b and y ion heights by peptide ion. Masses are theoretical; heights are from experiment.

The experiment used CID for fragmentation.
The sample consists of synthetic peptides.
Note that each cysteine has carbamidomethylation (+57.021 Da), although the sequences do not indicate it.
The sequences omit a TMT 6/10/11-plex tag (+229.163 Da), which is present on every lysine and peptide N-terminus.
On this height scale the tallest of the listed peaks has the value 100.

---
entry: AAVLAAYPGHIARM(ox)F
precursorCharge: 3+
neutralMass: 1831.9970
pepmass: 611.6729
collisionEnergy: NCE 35
mz_array: [313.122,372.244,395.705,424.216,469.223,471.313,472.742,540.260,554.274,584.397,589.792,590.837,647.379,653.344,655.434,681.853,682.898,726.471,760.949,766.906,790.403,834.466,847.424,889.534,944.477,1043.609,1107.540]
intensity_array: [1.12,2.25,10.11,1.12,3.37,6.74,40.45,13.49,13.49,21.35,84.28,100.00,8.99,11.24,21.35,1.12,5.62,65.19,5.62,1.12,5.62,2.25,7.87,34.84,38.21,2.25,2.25]
assignment: ["y2","b2","y6 2+","y7 2+","y3","b3","y8 2+","y4","y9 2+","b4","y10 2+","b10 2+","b11 2+","y5","b5","y12 2+","b12 2+","b6","b13 2+","y14 2+","y6","b14 2+","y7","b7","y8","b9","y9"]

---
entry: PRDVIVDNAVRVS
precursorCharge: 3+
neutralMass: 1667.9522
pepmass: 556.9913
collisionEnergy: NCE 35
mz_array: [230.648,242.166,299.679,327.223,349.213,361.219,405.755,455.290,460.288,483.324,512.803,531.325,536.311,569.825,598.351,605.343,645.368,654.877,671.875,697.419,732.928,760.395,782.462,810.503,859.463,909.572,1071.616]
intensity_array: [5.26,3.95,42.11,1.32,6.58,2.63,15.78,14.48,9.21,5.26,100.00,9.21,11.84,13.16,2.63,23.68,39.48,5.26,1.32,3.95,3.95,18.42,3.95,7.89,9.21,2.63,6.58]
assignment: ["y4 2+","b2 2+","b3 2+","b1","b4 2+","y3","b5 2+","b6 2+","y4","b2","b7 2+","y5","y10 2+","b8 2+","b3","b9 2+","y6","b10 2+","y12 2+","b4","b11 2+","y7","b12 2+","b5","y8","b6","y10"]

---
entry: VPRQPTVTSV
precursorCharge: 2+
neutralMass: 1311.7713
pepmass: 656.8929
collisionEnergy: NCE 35
mz_array: [205.118,306.166,329.239,454.779,504.314,554.837,582.393,598.353,603.335,710.451,731.393,887.495,908.552,984.547,1007.620,1108.668]
intensity_array: [1.00,2.00,29.00,6.00,11.00,21.00,5.00,33.01,4.00,5.00,1.00,1.00,4.00,100.00,9.00,4.00]
assignment: ["y2","y3","b1","b6 2+","b7 2+","b8 2+","b3","b9 2+","y6","b4","y7","y8","b6","y9","b7","b8"]

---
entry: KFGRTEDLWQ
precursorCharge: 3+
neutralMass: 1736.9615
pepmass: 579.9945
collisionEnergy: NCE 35
mz_array: [294.218,333.156,474.233,524.837,561.267,589.358,646.872,703.414,791.518,796.453,1004.480]
intensity_array: [2.00,3.00,2.00,3.00,6.00,4.00,83.98,81.98,18.01,100.00,2.00]
assignment: ["b1 2+","y2","y7 2+","b5 2+","y4","b6 2+","b7 2+","b8 2+","b3","b9 2+","y8"]

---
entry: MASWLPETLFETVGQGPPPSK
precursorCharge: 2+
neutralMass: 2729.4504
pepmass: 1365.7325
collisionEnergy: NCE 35
mz_array: [432.248,463.308,519.280,560.361,657.413,705.359,754.466,793.443,811.488,818.443,915.496,939.546,957.015,996.568,1013.557,1044.539,1095.636,1145.586,1196.684,1258.670,1325.726,1405.739,1472.795,1534.781,1585.879,1635.829,1686.926,1734.897,1791.919,1815.969,1913.022,1919.977,1976.999]
intensity_array: [8.00,2.00,21.00,12.00,28.00,46.00,56.98,2.00,64.99,100.00,2.00,4.00,2.00,52.00,1.00,13.00,15.00,13.00,27.00,16.00,18.99,11.00,22.00,22.00,8.00,12.00,10.00,9.00,8.00,3.00,83.98,22.00,18.99]
assignment: ["b2","y2","b3","y3","y4","b4","y5","y13 2+","y6","b5","b6","y7","y16 2+","y8","y17 2+","b7","y9","b8","y10","b9","y11","b10","y12","b11","y13","b12","y14","b13","b14","y15","y16","b15","b16"]

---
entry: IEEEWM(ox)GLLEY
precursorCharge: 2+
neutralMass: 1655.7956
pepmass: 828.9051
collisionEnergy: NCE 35
mz_array: [311.124,343.254,424.208,472.297,594.313,601.339,730.382,741.349,916.461,927.428,1063.497,1120.518,1233.602,1346.686]
intensity_array: [11.76,5.88,23.53,2.94,11.76,5.88,26.47,14.70,23.53,8.82,38.23,26.47,100.00,67.62]
assignment: ["y2","b1","y3","b2","y5","b3","b4","y6","b5","y7","b6","b7","b8","b9"]